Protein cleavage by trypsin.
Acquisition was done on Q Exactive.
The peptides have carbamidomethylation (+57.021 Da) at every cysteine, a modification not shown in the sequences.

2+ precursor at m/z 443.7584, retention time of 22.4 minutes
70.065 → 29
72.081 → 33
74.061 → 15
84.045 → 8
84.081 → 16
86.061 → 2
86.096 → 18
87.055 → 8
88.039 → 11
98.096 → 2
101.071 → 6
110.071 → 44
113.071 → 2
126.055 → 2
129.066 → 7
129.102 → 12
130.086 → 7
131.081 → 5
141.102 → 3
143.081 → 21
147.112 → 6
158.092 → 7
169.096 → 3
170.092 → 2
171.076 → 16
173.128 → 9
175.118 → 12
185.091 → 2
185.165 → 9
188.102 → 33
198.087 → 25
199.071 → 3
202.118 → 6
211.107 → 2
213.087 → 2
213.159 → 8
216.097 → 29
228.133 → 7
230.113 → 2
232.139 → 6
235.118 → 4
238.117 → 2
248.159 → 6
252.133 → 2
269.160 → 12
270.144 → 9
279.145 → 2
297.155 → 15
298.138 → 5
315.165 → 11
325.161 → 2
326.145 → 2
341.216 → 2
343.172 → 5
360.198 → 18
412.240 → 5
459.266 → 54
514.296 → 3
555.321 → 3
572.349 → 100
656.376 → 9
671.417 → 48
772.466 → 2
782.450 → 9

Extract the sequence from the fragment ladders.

Taking the precursor at m/z 443.7584 with its charge of 2+, we get a neutral mass of 885.502 Da.

For the y series, read from the C-terminus and start from water plus a proton (19.018):
y1 175.118: +156.100 = R
y2 232.139: +57.021 = G
y3 360.198: +128.059 = Q
y4 459.266: +99.068 = V
y5 572.349: +113.083 = L/I
y6 671.417: +99.068 = V
y7 772.466: +101.049 = T
Gap from the last y ion to MH+: 114.04 = N

b-ion series, N-terminus onward, starting at 1.007 (a proton):
b2 216.097: +215.090 = a mass that would fit N + T, or Q + S
b3 315.165: +99.068 = V

The peptide NTVIVQGR is the match, with a theoretical mass of 885.503 Da. These steps cannot tell L from I.

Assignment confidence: 99%
Explained peaks:
m/z 72.081: imm. V
m/z 74.061: imm. T
m/z 84.045: imm. Q-NH3
m/z 86.096: imm. L/I
m/z 87.055: a(1)
m/z 101.071: imm. Q
m/z 158.092: y(1)-NH3
m/z 175.118: y(1)
m/z 185.165: VI-CO internal
m/z 188.102: a(2)
m/z 198.087: b(2)-H2O
m/z 199.071: b(2)-NH3
m/z 213.159: VI internal
m/z 216.097: b(2)
m/z 228.133: VQ internal
m/z 232.139: y(2)
m/z 297.155: b(3)-H2O
m/z 298.138: b(3)-NH3
m/z 315.165: b(3)
m/z 341.216: IVQ internal
m/z 343.172: y(3)-NH3
m/z 360.198: y(3)
m/z 459.266: y(4)
m/z 555.321: y(5)-NH3
m/z 572.349: y(5)
m/z 671.417: y(6)
m/z 772.466: y(7)